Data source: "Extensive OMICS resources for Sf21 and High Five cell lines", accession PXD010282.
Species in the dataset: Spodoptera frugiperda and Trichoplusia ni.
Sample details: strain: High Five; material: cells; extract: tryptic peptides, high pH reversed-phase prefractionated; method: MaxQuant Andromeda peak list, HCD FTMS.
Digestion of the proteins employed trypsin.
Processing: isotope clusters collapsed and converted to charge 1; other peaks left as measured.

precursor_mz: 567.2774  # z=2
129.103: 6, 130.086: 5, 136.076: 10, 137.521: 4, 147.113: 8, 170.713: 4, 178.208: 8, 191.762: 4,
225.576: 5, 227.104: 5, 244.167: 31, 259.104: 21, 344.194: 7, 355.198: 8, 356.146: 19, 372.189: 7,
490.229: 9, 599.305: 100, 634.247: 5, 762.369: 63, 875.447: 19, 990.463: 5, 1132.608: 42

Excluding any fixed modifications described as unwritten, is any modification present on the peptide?
Modifications to report: none.

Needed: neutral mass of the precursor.
That works out to 1132.540 Da: (m/z − 1.00728) × 2.

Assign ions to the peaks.
147.113 [y1 +K] | 244.167 [y2 +P] | 599.305 [y5 +PEE] | 762.369 [y6 +Y] | 875.447 [y7 +L] | 259.104 [b3 +GSN] | 372.189 [b4 +L] | 129.103 [y1-H2O] | 130.086 [y1-NH3] | 355.198 [y3-H2O] | 344.194 [a4] | 227.104 [int PE] | 356.146 [int PEE] | 136.076 [Y immonium]

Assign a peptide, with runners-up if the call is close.
GSNLYPEEPK - 99%

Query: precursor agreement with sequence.
Taking 567.2773 as the calculated m/z, the error equals +0.2 ppm.

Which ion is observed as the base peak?
Ion y5 is the peak at m/z 599.305: the last 5 residues (PEEPK), charge 1+.

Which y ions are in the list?
y1, y2, y5, y6 and y7.